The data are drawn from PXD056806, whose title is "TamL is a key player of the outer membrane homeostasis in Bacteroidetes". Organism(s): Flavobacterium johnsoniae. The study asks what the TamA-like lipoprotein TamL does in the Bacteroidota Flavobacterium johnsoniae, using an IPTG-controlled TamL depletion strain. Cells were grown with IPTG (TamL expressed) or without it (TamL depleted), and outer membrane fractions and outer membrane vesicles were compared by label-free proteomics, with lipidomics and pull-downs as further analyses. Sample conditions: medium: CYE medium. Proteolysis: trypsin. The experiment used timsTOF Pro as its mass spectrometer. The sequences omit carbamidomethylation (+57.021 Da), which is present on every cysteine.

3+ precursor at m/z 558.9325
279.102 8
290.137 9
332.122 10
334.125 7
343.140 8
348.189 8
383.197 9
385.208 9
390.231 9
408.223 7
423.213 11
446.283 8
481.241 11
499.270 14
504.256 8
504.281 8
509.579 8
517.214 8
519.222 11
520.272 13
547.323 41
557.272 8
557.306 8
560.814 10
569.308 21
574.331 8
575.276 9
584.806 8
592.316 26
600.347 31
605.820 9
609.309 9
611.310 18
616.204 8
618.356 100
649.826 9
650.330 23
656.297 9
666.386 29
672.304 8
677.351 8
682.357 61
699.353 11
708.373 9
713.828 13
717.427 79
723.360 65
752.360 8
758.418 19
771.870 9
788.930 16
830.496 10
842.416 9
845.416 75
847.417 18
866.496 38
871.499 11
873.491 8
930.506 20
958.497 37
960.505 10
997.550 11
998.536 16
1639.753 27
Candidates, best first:
#1 DNFDWMSLKDYLK - 0.99
Mass error: -0.2 ppm | Explained intensity: 19% | Backbone bonds with an ion: 7 of 12 | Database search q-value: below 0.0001 | Measured neutral mass: 1673.776 Da
Fragment ions: 723.360 -> y11++, 866.496 -> y7+, 666.386 -> y5+, 592.316 -> y9++, 499.270 -> y8++, 520.272 -> y4-H2O+, 997.550 -> y8+, 390.231 -> y6++, 649.826 -> y10++, 771.870 -> y12-NH3++
Probably mixed in: RPELDAYLVATSIAR (3+, m/z 558.97): 547.323 -> y5+, 611.310 -> b5+, 618.356 -> y6+, 682.357 -> b6+, 717.427 -> y7+, 845.416 -> b7+, 958.497 -> b8+